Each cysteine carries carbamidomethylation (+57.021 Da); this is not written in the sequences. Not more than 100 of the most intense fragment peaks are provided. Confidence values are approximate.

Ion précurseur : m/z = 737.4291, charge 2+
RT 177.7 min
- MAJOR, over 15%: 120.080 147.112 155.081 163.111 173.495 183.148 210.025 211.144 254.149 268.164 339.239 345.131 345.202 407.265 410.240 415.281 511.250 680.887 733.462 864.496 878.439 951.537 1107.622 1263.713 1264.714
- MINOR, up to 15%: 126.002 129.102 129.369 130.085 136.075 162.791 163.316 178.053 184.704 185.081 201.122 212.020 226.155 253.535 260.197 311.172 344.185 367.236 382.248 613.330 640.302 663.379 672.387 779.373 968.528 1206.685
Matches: {"LPGVGVSMLNVFLK": 0.99}
Modified residues: none | Formula: C69H116N16O17S | Theoretical neutral mass: 1472.8425 Da | Precursor mass error: +0.8 ppm | Matched intensity: 53% | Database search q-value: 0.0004 | Source protein: Cytochrome c oxidase subunit 6A1, mitochondrial (Cox6a1, P43024) | Order taken from the database: G5-V6, L9-N10
Annotated peaks: {"147.11": "y_1+", "260.20": "y_2+", "407.27": "y_3+", "733.46": "y_6+", "864.50": "y_7+", "951.54": "y_8+", "1107.62": "y_10+", "1206.69": "y_11+", "1263.71": "y_12+", "680.89": "y_13++", "211.14": "b_2+", "268.16": "b_3+", "367.24": "b_4+", "968.53": "b_10+", "129.10": "y_1-H2O+", "130.09": "y_1-NH3+", "183.15": "a_2+", "339.24": "a_4+", "155.08": "int. PG", "254.15": "int. PGV", "311.17": "int. PGVG", "410.24": "int. PGVGV", "120.08": "Imm-F", "1264.71": "y_12+ M+1"}

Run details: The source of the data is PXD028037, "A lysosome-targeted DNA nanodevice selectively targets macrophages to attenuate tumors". Sample from Mus musculus. The study asks why tumor-associated macrophages cross-present antigens poorly, linking this to hyperactive lysosomal cysteine protease activity, and tests a lysosome-targeted DNA nanodevice (E64-DNA) that inhibits these proteases in mouse tumor models. Proteomics compared whole-cell lysates of M1 and M2 bone marrow-derived macrophages and sorted M1-like and M2-like tumor-associated macrophages. The digest was prepared with trypsin. Instrument and fragmentation method: Orbitrap Fusion Lumos, HCD.